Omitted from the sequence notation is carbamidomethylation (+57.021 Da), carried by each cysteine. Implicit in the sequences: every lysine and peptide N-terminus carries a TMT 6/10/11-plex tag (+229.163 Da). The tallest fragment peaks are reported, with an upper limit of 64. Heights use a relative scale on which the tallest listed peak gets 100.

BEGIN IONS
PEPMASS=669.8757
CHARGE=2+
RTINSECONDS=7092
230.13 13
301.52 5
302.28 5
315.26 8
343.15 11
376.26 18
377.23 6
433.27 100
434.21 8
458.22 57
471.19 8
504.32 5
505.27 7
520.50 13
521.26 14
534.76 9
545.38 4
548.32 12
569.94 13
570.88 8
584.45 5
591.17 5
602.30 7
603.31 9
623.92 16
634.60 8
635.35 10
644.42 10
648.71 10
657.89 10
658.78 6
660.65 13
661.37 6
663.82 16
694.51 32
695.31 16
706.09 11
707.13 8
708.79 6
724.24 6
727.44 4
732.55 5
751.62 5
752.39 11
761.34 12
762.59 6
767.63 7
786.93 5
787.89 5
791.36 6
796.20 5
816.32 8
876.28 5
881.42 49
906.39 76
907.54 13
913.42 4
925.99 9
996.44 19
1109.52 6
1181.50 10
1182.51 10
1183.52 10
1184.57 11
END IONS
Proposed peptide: IDWFDGK
ID confidence: 99%
PTMs: only the fixed ones; Explained intensity: 51%; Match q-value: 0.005; Measured neutral mass: 1337.737 Da; Peptide ends: one end was not made by the enzyme
Annotation: y1 +K = 376.26, y2 +G = 433.27, y3 +D = 548.32, y4 +F = 695.31, y5 +W = 881.42, y6 +D = 996.44, b1 +I = 343.15, b2 +D = 458.22, b3 +W = 644.42, b4 +F = 791.36, b5 +D = 906.39, a1 = 315.26, prec-H2O^2+ = 660.65, y1 isotope = 377.23, y2 isotope = 434.21, b5 isotope = 907.54

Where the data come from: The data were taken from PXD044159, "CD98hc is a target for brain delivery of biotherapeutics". The origin of the sample is Homo sapiens. The digestion used trypsin. Run on Orbitrap Fusion, fragmented with CID. Fragment m/z values are accurate only to about 0.5.